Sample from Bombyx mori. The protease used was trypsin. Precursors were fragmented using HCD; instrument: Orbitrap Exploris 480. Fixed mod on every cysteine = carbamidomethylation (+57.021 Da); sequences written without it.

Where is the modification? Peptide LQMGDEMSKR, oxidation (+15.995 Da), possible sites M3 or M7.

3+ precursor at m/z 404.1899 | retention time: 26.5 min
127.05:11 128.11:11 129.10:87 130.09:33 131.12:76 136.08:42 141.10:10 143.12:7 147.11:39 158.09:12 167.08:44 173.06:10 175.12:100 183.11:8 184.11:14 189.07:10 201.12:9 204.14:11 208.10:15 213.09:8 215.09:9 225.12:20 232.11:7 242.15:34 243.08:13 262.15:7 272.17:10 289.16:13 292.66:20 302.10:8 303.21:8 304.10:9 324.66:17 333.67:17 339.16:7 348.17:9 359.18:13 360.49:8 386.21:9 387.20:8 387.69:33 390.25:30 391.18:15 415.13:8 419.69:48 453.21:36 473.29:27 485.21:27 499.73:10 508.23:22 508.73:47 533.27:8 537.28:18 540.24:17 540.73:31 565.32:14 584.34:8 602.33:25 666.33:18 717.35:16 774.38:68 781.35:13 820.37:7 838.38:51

site: M7 | peptide: LQMGDEM(+15.99)SKR. M7, not M3, is consistent with y7 2+ at 419.69, y4 at 537.28 and y7 at 838.38.

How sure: 0.99
Labelled peaks: {"y1": 175.12, "y7-CH4SO": 774.38, "y7": 838.38, "y7 2+": 419.69, "y8-CH4SO 2+": 453.21, "b2": 242.15, "y7-CH4SO 2+": 387.69, "y9-NH3 2+": 540.73, "y3": 390.25, "y4-CH4SO": 473.29, "y8 2+": 485.21, "y5-CH4SO": 602.33, "b2-NH3": 225.12, "y4": 537.28, "y5": 666.33, "y9-H2O 2+": 540.24, "y5-H2O 2+": 324.66, "y5 2+": 333.67, "y6-CH4SO": 717.35, "y6 2+": 391.18, "y6": 781.35, "y6-CH4SO 2+": 359.18, "y1-NH3": 158.09, "internal MGD": 304.10, "internal GDE": 302.10, "y2": 303.21, "y7-H2O": 820.37}